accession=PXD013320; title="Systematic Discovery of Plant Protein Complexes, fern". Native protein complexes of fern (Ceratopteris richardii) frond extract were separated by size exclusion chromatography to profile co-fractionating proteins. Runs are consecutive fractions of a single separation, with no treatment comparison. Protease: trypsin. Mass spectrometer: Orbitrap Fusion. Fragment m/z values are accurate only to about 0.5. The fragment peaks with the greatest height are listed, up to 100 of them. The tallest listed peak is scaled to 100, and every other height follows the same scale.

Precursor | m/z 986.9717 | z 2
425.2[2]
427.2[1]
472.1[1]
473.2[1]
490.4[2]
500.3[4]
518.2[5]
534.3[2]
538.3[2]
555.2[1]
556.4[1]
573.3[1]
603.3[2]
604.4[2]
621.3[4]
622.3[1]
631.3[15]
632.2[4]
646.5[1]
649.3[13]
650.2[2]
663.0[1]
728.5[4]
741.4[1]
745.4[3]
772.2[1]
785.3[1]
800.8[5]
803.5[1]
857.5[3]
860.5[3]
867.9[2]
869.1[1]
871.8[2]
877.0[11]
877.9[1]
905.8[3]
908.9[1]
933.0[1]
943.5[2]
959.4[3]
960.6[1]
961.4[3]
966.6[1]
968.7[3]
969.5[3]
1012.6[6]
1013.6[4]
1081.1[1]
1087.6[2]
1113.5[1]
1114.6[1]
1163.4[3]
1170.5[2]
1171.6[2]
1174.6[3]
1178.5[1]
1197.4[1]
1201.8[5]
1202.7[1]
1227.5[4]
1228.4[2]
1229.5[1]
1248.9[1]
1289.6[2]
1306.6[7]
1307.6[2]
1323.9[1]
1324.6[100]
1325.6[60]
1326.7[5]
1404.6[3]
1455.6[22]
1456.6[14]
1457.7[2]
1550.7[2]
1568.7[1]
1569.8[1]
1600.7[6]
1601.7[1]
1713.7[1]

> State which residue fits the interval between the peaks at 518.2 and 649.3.
Here the gap is 131.1, a match for methionine (M) with its residue mass of 131.0.

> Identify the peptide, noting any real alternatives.
1) YGPSLMPGGTPEAYEYIK	99%

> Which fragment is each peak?
1012.6 [y8] | 1170.5 [y10] | 1227.5 [y11] | 1324.6 [y12] | 1455.6 [y13] | 877.0 [y16++] | 518.2 [b5] | 649.3 [b6] | 860.5 [b9] | 961.4 [b10] | 1306.6 [y12-H2O] | 500.3 [b5-H2O] | 631.3 [b6-H2O] | 943.5 [b10-H2O] | 1404.6 [b14-NH3] | 621.3 [a6] | 650.2 [b6 iso1] | 1013.6 [y8 iso1] | 1171.6 [y10 iso1] | 1228.4 [y11 iso1] | 1325.6 [y12 iso1] | 1456.6 [y13 iso1]

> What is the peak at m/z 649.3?
Ion: b6. m/z: 649.3. Corresponds to the first 6 residues (YGPSLM), charge 1+.

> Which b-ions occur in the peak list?
b5, b6, b9 and b10.